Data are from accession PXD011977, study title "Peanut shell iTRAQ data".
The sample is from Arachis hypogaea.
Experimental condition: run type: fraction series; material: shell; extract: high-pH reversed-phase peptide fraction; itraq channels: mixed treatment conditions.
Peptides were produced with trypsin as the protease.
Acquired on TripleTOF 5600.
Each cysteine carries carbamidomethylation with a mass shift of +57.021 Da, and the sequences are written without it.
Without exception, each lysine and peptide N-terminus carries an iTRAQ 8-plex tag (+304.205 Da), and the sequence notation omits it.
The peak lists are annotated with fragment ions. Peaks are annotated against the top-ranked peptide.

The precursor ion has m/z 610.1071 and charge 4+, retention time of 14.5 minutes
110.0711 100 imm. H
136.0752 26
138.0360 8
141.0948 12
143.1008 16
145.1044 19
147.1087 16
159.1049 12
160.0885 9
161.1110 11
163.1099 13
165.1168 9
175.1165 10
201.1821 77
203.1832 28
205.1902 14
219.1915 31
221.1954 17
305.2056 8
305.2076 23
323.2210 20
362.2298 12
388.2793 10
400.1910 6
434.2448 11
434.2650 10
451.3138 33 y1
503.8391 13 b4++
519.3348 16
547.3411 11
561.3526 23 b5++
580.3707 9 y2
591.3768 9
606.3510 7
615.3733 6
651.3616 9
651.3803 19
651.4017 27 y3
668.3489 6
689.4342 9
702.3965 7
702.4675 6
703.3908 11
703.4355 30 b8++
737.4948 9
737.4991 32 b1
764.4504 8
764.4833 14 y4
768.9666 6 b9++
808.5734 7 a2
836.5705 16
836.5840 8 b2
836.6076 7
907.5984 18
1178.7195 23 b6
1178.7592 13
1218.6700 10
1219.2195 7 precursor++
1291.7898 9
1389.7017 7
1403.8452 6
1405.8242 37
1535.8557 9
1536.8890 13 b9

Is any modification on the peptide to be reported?
Yes; deamidation on N5.

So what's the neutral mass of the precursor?
Result 2436.399 Da; calc: (m/z − 1.00728) × 4.

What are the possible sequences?
KVAVN(deam)GINMHIAEK [0.98]

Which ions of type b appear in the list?
b1, b2, b4, b5, b6, b8 and b9.

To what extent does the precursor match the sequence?
The m/z should be 610.1145 in theory, so the error is -12.2 ppm.

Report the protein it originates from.
soluble epoxide hydrolase (Ahy_B06g080999, A0A444YJW9), residues 8 to 21 (not unique: other genes encoding it, 1).